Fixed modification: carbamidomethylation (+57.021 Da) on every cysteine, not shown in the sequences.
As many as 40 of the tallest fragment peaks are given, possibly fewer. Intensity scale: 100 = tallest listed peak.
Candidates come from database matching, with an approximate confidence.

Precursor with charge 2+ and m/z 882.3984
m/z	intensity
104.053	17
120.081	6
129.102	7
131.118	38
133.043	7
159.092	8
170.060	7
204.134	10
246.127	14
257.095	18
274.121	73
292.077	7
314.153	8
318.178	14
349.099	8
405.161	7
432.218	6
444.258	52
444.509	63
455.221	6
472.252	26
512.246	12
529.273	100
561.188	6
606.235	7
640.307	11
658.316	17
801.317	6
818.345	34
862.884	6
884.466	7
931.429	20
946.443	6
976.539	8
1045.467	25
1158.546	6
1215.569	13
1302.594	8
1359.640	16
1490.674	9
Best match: unidentified

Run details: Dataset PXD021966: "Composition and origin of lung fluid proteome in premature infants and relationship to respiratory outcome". Sample from Homo sapiens. Conditions of this sample: material: blood plasma; clinical group: intubated premature infant with lung injury. Digestion protease: trypsin. Mass spectrometer Q Exactive, fragmentation HCD.